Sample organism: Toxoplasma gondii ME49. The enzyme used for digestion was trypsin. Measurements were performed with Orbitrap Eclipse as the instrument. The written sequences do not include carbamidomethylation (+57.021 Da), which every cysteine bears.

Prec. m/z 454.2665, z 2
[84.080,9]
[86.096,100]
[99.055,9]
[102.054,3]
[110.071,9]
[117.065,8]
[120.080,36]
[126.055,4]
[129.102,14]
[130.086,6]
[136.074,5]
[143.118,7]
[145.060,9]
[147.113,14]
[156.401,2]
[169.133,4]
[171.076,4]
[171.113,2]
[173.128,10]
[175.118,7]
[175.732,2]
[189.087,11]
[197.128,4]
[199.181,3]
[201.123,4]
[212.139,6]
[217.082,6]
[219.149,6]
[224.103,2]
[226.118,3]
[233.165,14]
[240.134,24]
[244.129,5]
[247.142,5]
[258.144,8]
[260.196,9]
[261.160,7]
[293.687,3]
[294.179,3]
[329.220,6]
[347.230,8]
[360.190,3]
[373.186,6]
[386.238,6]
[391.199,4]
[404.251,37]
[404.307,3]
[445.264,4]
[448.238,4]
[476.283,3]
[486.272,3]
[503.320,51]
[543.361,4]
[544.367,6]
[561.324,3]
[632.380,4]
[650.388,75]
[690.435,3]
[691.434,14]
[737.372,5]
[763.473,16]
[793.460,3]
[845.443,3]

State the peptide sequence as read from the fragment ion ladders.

At charge 2+, a precursor m/z of 454.2665 gives a neutral mass of 906.518 Da.

y ladder, starting at 19.018 for water plus a proton, read from the C-terminus:
y1 147.113: +128.095 = K
y2 260.196: +113.083 = L/I
y3 347.230: +87.034 = S
y4 404.251: +57.021 = G
y5 503.320: +99.069 = V
y6 650.388: +147.068 = F
y7 763.473: +113.085 = L/I
Difference between MH+ and the last y ion: 144.05 = a gap, perhaps G + S

b series, N-terminal residue first, counted from a proton (1.007):
b2 145.060: +144.053 = a gap, perhaps G + S
b3 258.144: +113.084 = L/I

Combined: [gap 144.053]LFVGSLK. These steps give only the mass of each gap. I and L are not distinguished.

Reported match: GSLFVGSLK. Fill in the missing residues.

144.053 = GS (calculated 144.053)
Whole peptide: calculated 906.517 Da, measured 906.518.

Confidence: 99%
Labelled peaks:
86.096: L/I immonium
650.388: y6
503.320: y5
404.251: y4
120.080: F immonium
240.134: b3-H2O
763.473: y7
129.102: y1-H2O
147.113: y1
233.165: internal LF-CO
173.128: internal SL-CO
145.060: b2
260.196: y2
84.080: K-NH3 immonium
117.065: a2
347.230: y3
258.144: b3
261.160: internal LF
219.149: internal FV-CO
329.220: y3-H2O
130.086: y1-NH3
386.238: y4-H2O
244.129: internal VGS
247.142: internal FV
391.199: internal FVGS
201.123: internal SL
632.380: y6-H2O
445.264: precursor-H2O 2+
486.272: b5-H2O
226.118: internal VGS-H2O